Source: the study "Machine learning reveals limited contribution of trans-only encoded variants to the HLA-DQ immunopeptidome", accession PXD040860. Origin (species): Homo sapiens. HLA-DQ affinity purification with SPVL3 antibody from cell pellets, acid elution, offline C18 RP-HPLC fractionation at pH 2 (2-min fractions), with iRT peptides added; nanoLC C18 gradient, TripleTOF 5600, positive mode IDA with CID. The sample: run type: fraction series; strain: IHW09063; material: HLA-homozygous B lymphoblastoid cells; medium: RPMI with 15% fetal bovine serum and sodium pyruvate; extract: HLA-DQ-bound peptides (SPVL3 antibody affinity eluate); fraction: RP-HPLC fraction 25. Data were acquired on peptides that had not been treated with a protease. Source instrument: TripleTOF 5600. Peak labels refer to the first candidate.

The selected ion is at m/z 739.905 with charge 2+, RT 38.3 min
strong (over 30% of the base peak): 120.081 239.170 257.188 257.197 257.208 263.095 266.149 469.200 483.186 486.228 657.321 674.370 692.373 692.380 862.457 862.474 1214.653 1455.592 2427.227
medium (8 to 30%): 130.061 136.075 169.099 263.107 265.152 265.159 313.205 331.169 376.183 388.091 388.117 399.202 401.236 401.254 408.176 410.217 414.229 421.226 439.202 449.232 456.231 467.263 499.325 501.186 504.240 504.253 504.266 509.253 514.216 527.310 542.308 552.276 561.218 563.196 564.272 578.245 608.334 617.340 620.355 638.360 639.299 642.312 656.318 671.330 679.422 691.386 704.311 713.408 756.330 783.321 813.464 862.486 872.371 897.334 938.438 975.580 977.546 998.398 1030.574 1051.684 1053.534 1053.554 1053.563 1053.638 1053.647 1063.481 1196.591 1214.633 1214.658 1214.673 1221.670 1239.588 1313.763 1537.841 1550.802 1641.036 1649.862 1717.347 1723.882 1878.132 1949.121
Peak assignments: 265.152 (y2) | 449.232 (y4) | 564.272 (y5) | 692.373 (y6) | 862.474 (y8) | 975.580 (y9) | 263.107 (b2) | 376.183 (b3) | 504.240 (b4) | 617.340 (b5) | 674.370 (b6) | 1030.574 (b9) | 1214.633 (b11) | 1313.763 (b12) | 486.228 (b4-H2O) | 656.318 (b6-H2O) | 657.321 (b6-NH3) | 1196.591 (b11-H2O) | 120.081 (F immonium)
Leading candidate: FDIQLGIKDPSVF 0.99
PTMs: none
Elemental formula: C70H107N15O20
Calculated monoisotopic mass: 1477.7817 Da
Matched intensity: 22%
Cleavages seen: 10 of 12
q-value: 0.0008
Source protein: Mammalian ependymin-related protein 1 (EPDR1, Q9UM22)
Residues: 192-204
Neutral mass: 1477.795 Da